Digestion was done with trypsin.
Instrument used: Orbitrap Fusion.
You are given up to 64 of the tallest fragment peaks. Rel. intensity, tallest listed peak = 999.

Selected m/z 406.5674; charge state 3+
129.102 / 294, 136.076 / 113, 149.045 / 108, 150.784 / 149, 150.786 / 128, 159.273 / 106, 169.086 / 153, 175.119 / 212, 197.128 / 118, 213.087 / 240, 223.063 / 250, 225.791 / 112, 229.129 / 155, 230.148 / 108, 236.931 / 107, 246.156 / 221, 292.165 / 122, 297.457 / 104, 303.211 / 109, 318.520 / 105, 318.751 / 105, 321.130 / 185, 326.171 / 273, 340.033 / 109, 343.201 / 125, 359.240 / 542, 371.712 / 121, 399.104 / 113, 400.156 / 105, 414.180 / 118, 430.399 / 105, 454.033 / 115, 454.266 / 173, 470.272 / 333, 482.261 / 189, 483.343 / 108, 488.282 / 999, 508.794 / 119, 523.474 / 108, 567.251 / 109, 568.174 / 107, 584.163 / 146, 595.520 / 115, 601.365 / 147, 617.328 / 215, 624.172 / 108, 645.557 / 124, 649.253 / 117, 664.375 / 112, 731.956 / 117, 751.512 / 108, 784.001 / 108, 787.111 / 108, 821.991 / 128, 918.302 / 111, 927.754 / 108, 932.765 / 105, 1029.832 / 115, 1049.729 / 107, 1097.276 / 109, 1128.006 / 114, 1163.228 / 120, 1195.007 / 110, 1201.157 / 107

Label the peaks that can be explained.
175.12 → y1
246.16 → y2
359.24 → y3
488.28 → y4
601.37 → y5
292.17 → b2
617.33 → b5
229.13 → y2-NH3
470.27 → y4-H2O
326.17 → internal PDI
454.27 → internal KPDI
136.08 → immonium Y

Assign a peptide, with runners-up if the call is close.
YKPDIIEIAR
Assignment confidence: confident, 99%
Alternative assignments: none found

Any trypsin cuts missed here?
Zero.

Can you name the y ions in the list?
y1, y2, y3, y4 and y5.

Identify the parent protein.
Carbamoyl phosphate synthase arginine-specific large chain, chloroplastic (CHLRE_08g358580v5, A0A2K3DGA4), residues 1045 to 1054.

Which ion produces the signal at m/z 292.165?
The annotation at m/z 292.165 is b2, which stands for the first 2 residues (YK), charge 1+.